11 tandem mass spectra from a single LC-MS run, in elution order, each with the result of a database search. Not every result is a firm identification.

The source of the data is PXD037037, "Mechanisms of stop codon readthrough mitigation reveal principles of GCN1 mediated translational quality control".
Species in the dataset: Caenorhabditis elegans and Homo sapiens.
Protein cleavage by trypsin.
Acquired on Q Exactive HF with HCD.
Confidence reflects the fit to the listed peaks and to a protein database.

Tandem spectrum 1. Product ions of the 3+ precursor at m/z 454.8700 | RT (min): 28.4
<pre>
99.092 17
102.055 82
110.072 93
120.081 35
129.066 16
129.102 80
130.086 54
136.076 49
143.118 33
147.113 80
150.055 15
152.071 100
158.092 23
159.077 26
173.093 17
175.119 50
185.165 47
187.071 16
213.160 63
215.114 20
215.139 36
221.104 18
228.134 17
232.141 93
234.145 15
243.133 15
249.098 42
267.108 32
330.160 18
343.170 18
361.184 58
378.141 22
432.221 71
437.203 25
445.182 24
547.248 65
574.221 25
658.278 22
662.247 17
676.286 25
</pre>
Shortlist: {"YQH[+15.9949]ELEDAEGR": 0.70}
Peak annotations:
102.055 imm. E
110.072 imm. H
136.076 imm. Y
158.092 y_1-NH3
159.077 int. DA-CO
175.119 y_1
187.071 int. DA
215.114 y_2-NH3
215.139 int. EL-CO
232.141 y_2
243.133 int. EL
343.170 y_3-H2O
361.184 y_3
432.221 y_4
445.182 b_3
547.248 y_5
574.221 b_4
658.278 y_6-H2O
676.286 y_6

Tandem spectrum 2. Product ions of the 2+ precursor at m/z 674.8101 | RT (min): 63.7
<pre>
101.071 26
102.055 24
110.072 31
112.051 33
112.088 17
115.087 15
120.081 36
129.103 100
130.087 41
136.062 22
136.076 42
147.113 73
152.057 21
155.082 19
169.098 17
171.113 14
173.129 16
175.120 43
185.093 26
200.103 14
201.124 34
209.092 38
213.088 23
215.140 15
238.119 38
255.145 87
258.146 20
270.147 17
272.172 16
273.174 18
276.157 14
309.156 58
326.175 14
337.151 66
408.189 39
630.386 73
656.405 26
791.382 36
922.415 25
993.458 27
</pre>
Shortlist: {"EPGAAMSADELEK selected as M+1": 0.90}
PTMs: none; Protein match: mRNA-decapping enzyme 1 (dcap-1, Q9N363)
Peak annotations:
102.055 a_1
129.103 y_1-H2O
130.087 y_1-NH3
147.113 y_1
200.103 int. GAA
209.092 b_2-H2O
258.146 y_2-H2O
276.157 y_2
337.151 b_4-H2O
408.189 b_5-H2O
791.382 y_7
922.415 y_8
993.458 y_9

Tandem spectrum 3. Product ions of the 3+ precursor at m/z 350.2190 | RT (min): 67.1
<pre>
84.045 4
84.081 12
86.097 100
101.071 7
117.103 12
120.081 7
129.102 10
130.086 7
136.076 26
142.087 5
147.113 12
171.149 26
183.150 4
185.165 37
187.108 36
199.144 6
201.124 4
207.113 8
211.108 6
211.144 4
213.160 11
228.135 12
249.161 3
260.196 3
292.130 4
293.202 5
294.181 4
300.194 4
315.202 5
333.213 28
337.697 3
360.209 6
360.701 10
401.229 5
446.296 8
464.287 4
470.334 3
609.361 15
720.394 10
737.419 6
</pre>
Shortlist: {"LVVQYIK[+58.0055]K": 0.75}
Peak annotations:
84.045 imm. Q-NH3
84.081 imm. K-NH3
86.097 imm. L/I
101.071 imm. Q
129.102 y_1-H2O
130.086 y_1-NH3
136.076 imm. Y
147.113 y_1
171.149 int. VV-CO
185.165 a_2
199.144 int. VV
213.160 b_2
228.135 int. VQ
292.130 int. QY
300.194 int. IK[+58.0055]
315.202 y_2-H2O
333.213 y_2
360.701 y_5-NH3(2+)
446.296 y_3
609.361 y_4
720.394 y_5-NH3
737.419 y_5

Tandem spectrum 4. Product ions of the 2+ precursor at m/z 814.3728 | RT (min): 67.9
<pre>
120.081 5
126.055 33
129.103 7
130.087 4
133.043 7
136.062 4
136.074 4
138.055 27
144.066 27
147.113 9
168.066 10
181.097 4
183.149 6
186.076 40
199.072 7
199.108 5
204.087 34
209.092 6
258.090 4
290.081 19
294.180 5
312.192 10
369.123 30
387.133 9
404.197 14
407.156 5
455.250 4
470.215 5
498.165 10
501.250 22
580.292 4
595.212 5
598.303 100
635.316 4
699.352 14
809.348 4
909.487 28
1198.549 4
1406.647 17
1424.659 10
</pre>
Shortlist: {"N[+0.9840]GADTREQFFNAEK": 0.60}
Peak annotations:
120.081 imm. F
129.103 y_1-H2O
130.087 y_1-NH3
147.113 y_1
635.316 y_10(2+)

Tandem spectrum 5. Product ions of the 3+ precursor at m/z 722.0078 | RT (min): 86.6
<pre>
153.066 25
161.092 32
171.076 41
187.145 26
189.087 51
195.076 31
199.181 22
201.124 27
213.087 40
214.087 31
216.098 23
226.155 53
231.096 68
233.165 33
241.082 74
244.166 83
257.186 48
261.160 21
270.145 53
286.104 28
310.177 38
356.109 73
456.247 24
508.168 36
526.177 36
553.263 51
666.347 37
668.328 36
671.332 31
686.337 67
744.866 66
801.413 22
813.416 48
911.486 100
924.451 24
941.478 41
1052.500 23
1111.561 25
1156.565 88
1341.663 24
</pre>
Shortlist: {"EEDSTIFTEAEPKPDETPK selected as M+1": 0.90}
PTMs: none; Protein match: DnaJ homolog subfamily C member 21 (dnj-17, O62360)
Peak annotations:
161.092 int. ST-CO
171.076 int. ST-H2O
189.087 int. ST
213.087 int. PD
226.155 y_2-H2O
231.096 a_2
233.165 int. IF-CO
241.082 b_2-H2O
244.166 y_2
261.160 int. IF
356.109 b_3-H2O
456.247 y_8(2+)
668.328 y_6-H2O
671.332 y_12(2+)
686.337 y_6
744.866 y_13(2+)
801.413 y_14(2+)
911.486 y_8
1111.561 y_10
1341.663 y_12

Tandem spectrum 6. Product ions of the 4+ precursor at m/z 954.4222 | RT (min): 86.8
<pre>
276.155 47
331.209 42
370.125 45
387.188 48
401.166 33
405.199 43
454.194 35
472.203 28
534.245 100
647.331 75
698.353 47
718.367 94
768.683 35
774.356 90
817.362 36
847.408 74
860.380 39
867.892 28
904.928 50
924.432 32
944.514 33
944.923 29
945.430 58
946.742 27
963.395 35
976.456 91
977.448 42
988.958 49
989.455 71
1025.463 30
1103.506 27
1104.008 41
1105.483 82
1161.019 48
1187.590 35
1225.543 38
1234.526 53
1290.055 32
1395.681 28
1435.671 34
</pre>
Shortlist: {"SPSPSPHEGSPTGIEHHLETQDEEEEEEALEEEK selected as M+2": 0.90}
PTMs: none; Protein match: Putative choline-phosphate cytidylyltransferase (pcyt-1, P49583)
Peak annotations:
276.155 y_2
387.188 y_3-H2O
405.199 y_3
534.245 y_4
647.331 y_5
718.367 y_6
774.356 b_22(3+)
817.362 b_23(3+)
847.408 y_7
860.380 b_24(3+)
867.892 b_17(2+)
924.432 b_18(2+)
976.456 y_8
988.958 b_19(2+)
989.455 b_19(2+) 13C
1103.506 b_21(2+)
1104.008 b_21(2+) 13C
1105.483 y_9
1161.019 b_22(2+)
1225.543 b_23(2+)
1234.526 y_10
1290.055 b_24(2+)

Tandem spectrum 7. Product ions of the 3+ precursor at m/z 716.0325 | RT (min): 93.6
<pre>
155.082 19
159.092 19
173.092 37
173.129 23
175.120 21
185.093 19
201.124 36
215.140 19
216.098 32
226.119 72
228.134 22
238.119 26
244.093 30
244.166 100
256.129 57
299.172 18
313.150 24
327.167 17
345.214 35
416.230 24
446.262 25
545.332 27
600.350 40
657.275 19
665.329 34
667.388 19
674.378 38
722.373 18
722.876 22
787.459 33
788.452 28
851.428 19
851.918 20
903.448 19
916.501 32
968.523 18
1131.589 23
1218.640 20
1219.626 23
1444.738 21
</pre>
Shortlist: {"ATTAGADLPQSSQEIEVTTPK selected as M+2": 0.99}
PTMs: none; Protein match: Mitochondrial Ribosomal Protein, Small (mrps-30, O61818)
Peak annotations:
155.082 b_2-H2O
173.092 b_2
173.129 int. VT-CO
201.124 int. VT
216.098 int. QS
226.119 int. PQ
244.093 int. GAD
244.166 y_2
256.129 b_3-H2O
313.150 int. PQS
327.167 b_4-H2O
345.214 y_3
446.262 y_4
545.332 y_5
665.329 y_12-NH3(2+)
674.378 y_6
722.373 y_13(2+)
722.876 y_13(2+) 13C
787.459 y_7
916.501 y_8
1131.589 y_10

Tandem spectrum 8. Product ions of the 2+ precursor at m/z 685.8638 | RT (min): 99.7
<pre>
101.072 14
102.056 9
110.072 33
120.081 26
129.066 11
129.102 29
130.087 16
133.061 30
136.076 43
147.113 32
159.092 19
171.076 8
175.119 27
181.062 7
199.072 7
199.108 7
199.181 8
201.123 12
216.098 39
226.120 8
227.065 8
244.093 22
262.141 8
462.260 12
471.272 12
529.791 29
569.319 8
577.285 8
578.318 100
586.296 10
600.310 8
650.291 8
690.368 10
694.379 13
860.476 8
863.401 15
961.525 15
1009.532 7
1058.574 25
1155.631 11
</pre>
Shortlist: {"TNPPTAVLDLSDK": 0.99}
PTMs: none; Protein match: Thioredoxin domain-containing protein (CELE_ZK973.11, Q9N4L6); Termini: one end was not made by the enzyme
Peak annotations:
129.102 y_1-H2O
130.087 y_1-NH3
147.113 y_1
199.072 b_2-NH3
199.108 int. PT
201.123 int. LS
216.098 b_2
262.141 y_2
462.260 y_4
529.791 y_10(2+)
569.319 y_11-H2O(2+)
577.285 y_5
578.318 y_11(2+)
690.368 y_6
860.476 y_8
961.525 y_9
1058.574 y_10
1155.631 y_11

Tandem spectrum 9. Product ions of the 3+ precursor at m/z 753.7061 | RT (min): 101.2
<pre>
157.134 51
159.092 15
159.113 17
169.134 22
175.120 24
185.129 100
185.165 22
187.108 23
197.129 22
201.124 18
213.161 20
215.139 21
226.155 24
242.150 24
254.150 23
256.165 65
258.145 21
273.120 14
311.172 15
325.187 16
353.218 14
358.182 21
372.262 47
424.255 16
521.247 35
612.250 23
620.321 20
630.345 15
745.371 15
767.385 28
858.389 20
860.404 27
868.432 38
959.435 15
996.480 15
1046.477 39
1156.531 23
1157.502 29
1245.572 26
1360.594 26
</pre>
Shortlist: {"LAALSVASNADAQWDDEEPKK selected as M+1": 0.90}
PTMs: none; Protein match: Eukaryotic translation initiation factor 5B (iffb-1, G5EGT7)
Peak annotations:
157.134 a_2
159.092 imm. W
159.113 int. SV-CO
185.129 b_2
187.108 int. SV
201.124 int. LS
226.155 int. PK
242.150 y_4-H2O(2+)
256.165 b_3
258.145 int. SVA
273.120 int. ASN
372.262 y_3
630.345 y_5
745.371 y_6
860.404 y_7
1046.477 y_8
1156.531 y_9-H2O
1157.502 y_9-NH3
1245.572 y_10
1360.594 y_11

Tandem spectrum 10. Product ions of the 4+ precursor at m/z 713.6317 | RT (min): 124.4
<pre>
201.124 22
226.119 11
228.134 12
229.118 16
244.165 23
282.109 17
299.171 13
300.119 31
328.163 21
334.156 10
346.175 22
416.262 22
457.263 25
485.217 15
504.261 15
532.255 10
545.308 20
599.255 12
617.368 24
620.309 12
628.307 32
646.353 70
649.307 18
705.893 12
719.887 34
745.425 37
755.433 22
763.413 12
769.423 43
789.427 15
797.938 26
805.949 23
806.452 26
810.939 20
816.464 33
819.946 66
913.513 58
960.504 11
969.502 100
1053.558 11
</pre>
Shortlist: {"LRELEEELRAAGAVTPSDPAVTEAVAR selected as M+1": 0.90}
PTMs: none; Protein match: Trans-sialidase (unc-44, Q17489)
Peak annotations:
201.124 int. VT
228.134 int. GAV
282.109 int. PSD-H2O
299.171 int. AGAV
300.119 int. PSD
416.262 y_4
457.263 y_9(2+)
545.308 y_5
646.353 y_6
719.887 b_13(2+)
745.425 y_7
769.423 b_14(2+)
810.939 b_15-H2O(2+)
816.464 y_8
819.946 b_15(2+)
913.513 y_9
960.504 b_18-H2O(2+)
969.502 b_18(2+)
1053.558 b_20(2+)

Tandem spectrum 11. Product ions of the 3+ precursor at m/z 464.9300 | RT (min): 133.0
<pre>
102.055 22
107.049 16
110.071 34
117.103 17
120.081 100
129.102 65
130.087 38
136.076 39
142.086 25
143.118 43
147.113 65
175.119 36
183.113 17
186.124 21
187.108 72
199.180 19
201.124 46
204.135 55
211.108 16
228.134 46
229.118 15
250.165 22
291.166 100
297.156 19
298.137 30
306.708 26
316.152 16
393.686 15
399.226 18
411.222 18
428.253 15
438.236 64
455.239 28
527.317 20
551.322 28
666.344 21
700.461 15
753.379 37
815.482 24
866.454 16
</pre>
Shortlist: {"VQK[+58.0055]LLSDLFSGK": 0.75}
Peak annotations:
120.081 imm. F
129.102 y_1-H2O
130.087 y_1-NH3
147.113 y_1
183.113 int. LS-H2O
186.124 y_2-H2O
187.108 y_2-NH3
201.124 int. LS
204.135 y_2
211.108 b_2-NH3
228.134 b_2
229.118 int. DL
291.166 y_3
298.137 int. LSD-H2O
316.152 int. LSD
428.253 int. QK[+58.0055]L
438.236 y_4
527.317 b_4
551.322 y_5
666.344 y_6
753.379 y_7
866.454 y_8